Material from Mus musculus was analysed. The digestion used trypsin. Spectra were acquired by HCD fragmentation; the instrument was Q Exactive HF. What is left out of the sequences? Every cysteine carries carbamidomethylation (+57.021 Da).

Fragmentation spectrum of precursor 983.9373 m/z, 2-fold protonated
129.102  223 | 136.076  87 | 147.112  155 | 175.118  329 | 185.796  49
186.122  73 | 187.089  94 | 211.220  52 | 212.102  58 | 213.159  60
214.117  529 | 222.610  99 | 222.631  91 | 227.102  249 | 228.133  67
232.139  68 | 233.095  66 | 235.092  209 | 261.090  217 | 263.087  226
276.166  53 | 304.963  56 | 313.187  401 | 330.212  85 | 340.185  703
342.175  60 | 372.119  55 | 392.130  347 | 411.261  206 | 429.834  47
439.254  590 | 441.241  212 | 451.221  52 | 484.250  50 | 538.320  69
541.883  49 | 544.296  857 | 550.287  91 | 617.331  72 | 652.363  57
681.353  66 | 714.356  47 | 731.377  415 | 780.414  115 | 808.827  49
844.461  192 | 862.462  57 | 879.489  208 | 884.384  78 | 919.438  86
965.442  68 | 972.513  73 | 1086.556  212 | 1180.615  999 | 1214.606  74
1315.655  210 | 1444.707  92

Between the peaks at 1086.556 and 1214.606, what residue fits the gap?
The separation is 128.050, consistent with glutamine (Q) at residue mass 128.059.

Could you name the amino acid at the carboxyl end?
R (arginine).

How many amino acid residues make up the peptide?
16 amino acid residues.

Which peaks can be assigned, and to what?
[(175.118, "y1"), (617.331, "y5"), (731.377, "y6"), (844.461, "y7"), (972.513, "y8"), (1086.556, "y9"), (1214.606, "y10"), (1315.655, "y11"), (1444.707, "y12"), (263.087, "b2"), (392.130, "b3"), (714.356, "y6-NH3"), (235.092, "a2"), (484.250, "internal-QNQI")]

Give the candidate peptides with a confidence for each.
MMEMETQNQINSNQLR
ID confidence: almost certain, 99%
Not ruled out: none close